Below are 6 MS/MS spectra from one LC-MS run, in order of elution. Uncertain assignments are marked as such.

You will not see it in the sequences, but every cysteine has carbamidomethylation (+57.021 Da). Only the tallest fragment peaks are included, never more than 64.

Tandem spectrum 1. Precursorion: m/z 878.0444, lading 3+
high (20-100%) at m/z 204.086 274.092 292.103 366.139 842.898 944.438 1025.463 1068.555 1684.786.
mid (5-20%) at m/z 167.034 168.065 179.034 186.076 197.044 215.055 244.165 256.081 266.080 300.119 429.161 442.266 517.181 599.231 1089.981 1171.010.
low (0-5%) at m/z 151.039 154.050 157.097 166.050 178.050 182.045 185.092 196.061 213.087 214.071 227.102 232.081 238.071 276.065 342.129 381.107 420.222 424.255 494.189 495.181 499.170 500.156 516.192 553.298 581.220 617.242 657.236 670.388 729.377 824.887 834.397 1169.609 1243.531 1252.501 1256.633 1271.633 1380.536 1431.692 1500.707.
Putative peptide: SPDESTPELSAEPTPK + O-linked sugar of composition HexNAc1Hex1NeuAc2 (+947.323 Da) (site open)
Reliability: good, 90%
Alternatives: none
Labelled peaks:
ion	m/z
NeuAc-H2O oxonium	274.092
Y1(2+)	944.438
HexNAc oxonium	204.086
Y0(2+)	842.898
NeuAc oxonium	292.103
Y0	1684.786
HexHexNAc oxonium	366.139
y(10)	1068.555
HexNAc-H2O oxonium	186.076
HexNAc-2H2O oxonium	168.065
y(2)	244.165
b(4)	429.161
y(4)	442.266
b(3)	300.119
b(6)-H2O	599.231
int(PDE)	342.129
y(12)	1256.633
b(6)	617.242
y(7)	729.377
a(2)	157.097
y(4)-H2O	424.255
y(11)	1169.609
HexHexNAcNeuAc oxonium	657.236
int(PD)	213.087
y(14)	1500.707
y(5)-H2O	553.298
b(5)	516.192
int(PE)	227.102
b(2)	185.092
b(12)	1243.531

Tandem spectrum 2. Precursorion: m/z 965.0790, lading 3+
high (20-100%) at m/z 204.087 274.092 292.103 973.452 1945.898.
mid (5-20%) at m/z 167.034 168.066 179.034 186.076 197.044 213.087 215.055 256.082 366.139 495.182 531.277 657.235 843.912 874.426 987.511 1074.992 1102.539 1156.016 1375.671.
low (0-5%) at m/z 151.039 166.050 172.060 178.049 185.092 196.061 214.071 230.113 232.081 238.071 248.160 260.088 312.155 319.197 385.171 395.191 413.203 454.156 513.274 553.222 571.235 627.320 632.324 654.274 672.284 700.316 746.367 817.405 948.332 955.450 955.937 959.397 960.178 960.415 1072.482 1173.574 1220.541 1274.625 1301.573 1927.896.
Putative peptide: DGSPDVTTADIGANTPDATK, carrying O-linked sugar of composition HexNAc1Hex1NeuAc2 (+947.323 Da) at an undetermined site
Reliability: good, 90%
Alternatives: none
Labelled peaks:
ion	m/z
NeuAc-H2O oxonium	274.092
Y0(2+)	973.452
HexNAc oxonium	204.087
Y0	1945.898
NeuAc oxonium	292.103
Y1(2+)	1074.992
HexNAc-H2O oxonium	186.076
y(9)	874.426
y(5)	531.277
HexHexNAc oxonium	366.139
y(14)	1375.671
HexNAc-2H2O oxonium	168.066
int(PD)	213.087
y(17)(2+)	843.912
y(10)	987.511
y(11)	1102.539
HexHexNAcNeuAc oxonium	657.235
y(12)	1173.574
y(13)	1274.625
y(7)	746.367
b(6)	571.235
y(8)	817.405
int(PDV)	312.155
y(6)	632.324
b(11)	1072.482
b(5)-H2O	454.156
b(6)-H2O	553.222
b(3)	260.088
y(2)	248.160
b(7)	672.284
y(3)	319.197
b(7)-H2O	654.274
b(10)	959.397
int(TPDA)	385.171
int(PDVT)	413.203
int(SP)	185.092

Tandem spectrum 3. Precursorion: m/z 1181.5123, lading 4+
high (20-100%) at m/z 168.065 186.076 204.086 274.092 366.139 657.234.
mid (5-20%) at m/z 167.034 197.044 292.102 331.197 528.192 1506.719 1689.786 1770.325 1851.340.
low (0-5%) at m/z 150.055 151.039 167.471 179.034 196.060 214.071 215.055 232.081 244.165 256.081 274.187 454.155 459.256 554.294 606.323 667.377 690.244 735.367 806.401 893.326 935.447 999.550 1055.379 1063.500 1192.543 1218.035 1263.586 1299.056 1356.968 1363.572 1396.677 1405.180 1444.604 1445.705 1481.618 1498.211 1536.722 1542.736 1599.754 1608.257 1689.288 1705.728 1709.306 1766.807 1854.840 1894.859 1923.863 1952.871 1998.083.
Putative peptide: LPTQN[Glycan:HexNAc4Hex5NeuAc1]ITFQTESSVAEQEAEFQSPK
Reliability: good, 90%
Alternatives: none
Mods: an N-glycan of composition HexNAc4Hex5NeuAc1 on N5
Precursor error: -0.5 ppm
Cleavages seen: 15 of 24
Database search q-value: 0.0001
Residues the ladder does not order: L1-N5, T7-F8, T10-E11, S12-V14, P24-K25
Labelled peaks:
ion	m/z
HexHexNAc oxonium	366.139
HexNAc oxonium	204.086
HexNAc-2H2O oxonium	168.065
NeuAc-H2O oxonium	274.092
HexNAc-H2O oxonium	186.076
HexHexNAcNeuAc oxonium	657.234
NeuAc oxonium	292.102
Y1(2+)	1506.719
Y5(2+)	1851.340
Y4(2+)	1770.325
Hex2HexNAc oxonium	528.192
Y3(2+) isotope	1689.786
y(3)	331.197
y(11)	1263.586
y(2)	244.165
Y0(2+)	1405.180
y(5)	606.323
Y2(2+)	1608.257
y(7)	806.401
y(10)	1192.543
y(8)	935.447
y(16)	1766.807
y(14)	1536.722
Y3(2+)	1689.288
y(9)	1063.500
b(5)	554.294
y(4)	459.256
y(6)	735.367
b(6)	667.377
y(17)	1894.859

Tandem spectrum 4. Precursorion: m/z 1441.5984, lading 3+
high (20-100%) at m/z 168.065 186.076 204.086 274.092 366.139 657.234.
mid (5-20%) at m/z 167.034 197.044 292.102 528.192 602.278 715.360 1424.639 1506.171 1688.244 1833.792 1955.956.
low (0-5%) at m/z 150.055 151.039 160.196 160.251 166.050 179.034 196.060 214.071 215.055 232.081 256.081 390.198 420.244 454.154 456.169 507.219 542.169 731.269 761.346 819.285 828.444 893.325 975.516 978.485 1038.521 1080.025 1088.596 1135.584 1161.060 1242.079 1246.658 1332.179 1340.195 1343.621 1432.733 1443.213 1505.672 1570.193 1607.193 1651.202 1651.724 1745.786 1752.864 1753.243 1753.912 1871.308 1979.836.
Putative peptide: YTGN[Glycan:HexNAc5Hex6NeuAc2]ASALFILPDQDK
Reliability: good, 90%
Alternatives: none
Mods: an N-glycan of composition HexNAc5Hex6NeuAc2 on N4
Precursor error: -1.0 ppm
Cleavages seen: 7 of 15
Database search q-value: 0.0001
Residues the ladder does not order: Y1-A5, S6-A7, P12-D13, Q14-K16
Labelled peaks:
ion	m/z
HexNAc oxonium	204.086
HexHexNAc oxonium	366.139
HexNAc-2H2O oxonium	168.065
NeuAc-H2O oxonium	274.092
HexHexNAcNeuAc oxonium	657.234
HexNAc-H2O oxonium	186.076
Y1	1955.956
NeuAc oxonium	292.102
y(5)	602.278
y(6)	715.360
Hex2HexNAc oxonium	528.192
Y1(2+)	978.485
Y4(2+)	1242.079
y(8)	975.516
y(7)	828.444
Y0	1752.864
Y2(2+)	1080.025
y(3)	390.198
int(PDQD)	456.169
y(9)	1088.596
b(5)	507.219
b(8)-NH3	761.346
b(10)	1038.521
Y3(2+)	1161.060
y(11)	1246.658

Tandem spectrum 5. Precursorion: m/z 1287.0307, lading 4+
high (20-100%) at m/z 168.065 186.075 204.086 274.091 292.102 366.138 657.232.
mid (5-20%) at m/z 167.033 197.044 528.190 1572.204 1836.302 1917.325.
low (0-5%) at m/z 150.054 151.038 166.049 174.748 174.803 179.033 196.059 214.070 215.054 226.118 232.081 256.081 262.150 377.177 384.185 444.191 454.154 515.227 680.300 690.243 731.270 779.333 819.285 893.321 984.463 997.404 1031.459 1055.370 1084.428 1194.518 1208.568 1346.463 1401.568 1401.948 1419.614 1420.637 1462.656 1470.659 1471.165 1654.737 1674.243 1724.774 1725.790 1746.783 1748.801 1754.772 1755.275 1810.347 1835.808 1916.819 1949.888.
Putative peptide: MPSQAPTGNFYPQPLLN[Glycan:HexNAc4Hex5NeuAc2]SSMCLEDSR
Reliability: good, 90%
Alternatives: none
Mods: an N-glycan of composition HexNAc4Hex5NeuAc2 on N17
Precursor error: -0.8 ppm
Cleavages seen: 9 of 25
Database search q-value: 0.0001
Residues the ladder does not order: M1-Q4, P6-F10, P12-N17, S19-M20, C21-E23, S25-R26
Labelled peaks:
ion	m/z
HexNAc oxonium	204.086
HexHexNAc oxonium	366.138
NeuAc-H2O oxonium	274.091
HexNAc-2H2O oxonium	168.065
HexHexNAcNeuAc oxonium	657.232
HexNAc-H2O oxonium	186.075
NeuAc oxonium	292.102
Y1(2+)	1572.204
Y4(2+) isotope	1836.302
Y5(2+) isotope	1917.325
Hex2HexNAc oxonium	528.190
y(2)	262.150
Y0(2+) isotope	1471.165
Y3(2+) isotope	1755.275
b(11)	1194.518
Y4(2+)	1835.808
b(5)	515.227
int(PSQA)	384.185
Y5(2+)	1916.819
Y0(2+)	1470.659
b(10)	1031.459
y(9)	1084.428
y(6)	779.333
Y3(2+)	1754.772
int(PQ)	226.118
y(3)	377.177
b(4)	444.191
int(PTGNFY)	680.300
y(8)	997.404

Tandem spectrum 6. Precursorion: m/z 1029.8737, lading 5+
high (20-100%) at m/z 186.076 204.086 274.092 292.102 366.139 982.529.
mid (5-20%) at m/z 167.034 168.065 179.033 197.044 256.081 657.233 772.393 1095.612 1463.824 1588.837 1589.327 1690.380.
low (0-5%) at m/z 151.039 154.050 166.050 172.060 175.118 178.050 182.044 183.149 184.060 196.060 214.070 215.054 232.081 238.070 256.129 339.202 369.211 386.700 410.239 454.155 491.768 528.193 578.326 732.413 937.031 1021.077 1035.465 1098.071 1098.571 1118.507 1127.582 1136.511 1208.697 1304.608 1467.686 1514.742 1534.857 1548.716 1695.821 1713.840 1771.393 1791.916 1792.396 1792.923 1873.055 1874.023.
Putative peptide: none found

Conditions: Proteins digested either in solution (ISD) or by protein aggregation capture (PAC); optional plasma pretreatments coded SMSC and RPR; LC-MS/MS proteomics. The peptides come from proteins digested with trypsin. Which fragmentation method? HCD.